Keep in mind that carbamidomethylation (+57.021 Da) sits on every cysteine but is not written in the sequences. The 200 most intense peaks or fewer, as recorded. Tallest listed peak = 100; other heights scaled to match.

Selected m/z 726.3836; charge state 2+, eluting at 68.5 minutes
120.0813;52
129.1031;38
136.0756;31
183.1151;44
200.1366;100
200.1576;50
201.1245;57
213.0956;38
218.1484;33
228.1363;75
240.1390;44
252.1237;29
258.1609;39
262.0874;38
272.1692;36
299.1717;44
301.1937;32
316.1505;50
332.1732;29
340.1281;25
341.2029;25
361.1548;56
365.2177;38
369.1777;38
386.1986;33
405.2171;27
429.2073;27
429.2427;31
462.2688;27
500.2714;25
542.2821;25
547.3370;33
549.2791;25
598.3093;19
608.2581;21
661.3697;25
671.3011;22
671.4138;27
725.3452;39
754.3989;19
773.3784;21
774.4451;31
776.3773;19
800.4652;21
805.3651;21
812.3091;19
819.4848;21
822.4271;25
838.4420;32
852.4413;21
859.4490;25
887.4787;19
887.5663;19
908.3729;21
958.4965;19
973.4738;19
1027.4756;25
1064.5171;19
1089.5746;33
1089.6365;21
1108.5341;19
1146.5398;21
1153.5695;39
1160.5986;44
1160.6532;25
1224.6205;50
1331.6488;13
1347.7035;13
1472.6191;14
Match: NIASDILNM(+15.99)VFAK
Certainty: very high, 99%
Mass error: +2.5 ppm
Explained intensity: 31%
Cleavages seen: 6 of 12
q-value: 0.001
From protein: Fibrous sheath-interacting protein 2 (Fsip2, A2ARZ3)
Observed mass: 1450.753 Da
Residues whose order the peaks leave open: N1-I2, D5-I6, L7-V10, A12-K13
Marked peaks:
120.0813 Imm-F
200.1366 a2+
201.1245 y2-NH3+
218.1484 y2+
228.1363 b2+
299.1717 b3+
316.1505 internal-SDI
365.2177 y3+
369.1777 b4-NH3+
386.1986 b4+
774.4451 y7-CH4SO+
838.4420 y7+
1153.5695 y10+
1224.6205 y11+

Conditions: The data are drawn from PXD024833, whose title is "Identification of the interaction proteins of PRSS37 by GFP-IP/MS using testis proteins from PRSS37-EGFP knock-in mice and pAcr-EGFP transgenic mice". The biological material was derived from Mus musculus. The study seeks interaction partners of the testis serine protease PRSS37. GFP immunoprecipitations from testis lysates of PRSS37-EGFP knock-in heterozygous mice (three) were compared with those from pAcr-EGFP transgenic mice (three), which served as negative controls for nonspecific binding to anti-GFP beads. Digested with trypsin. Instrument of acquisition: TripleTOF 5600.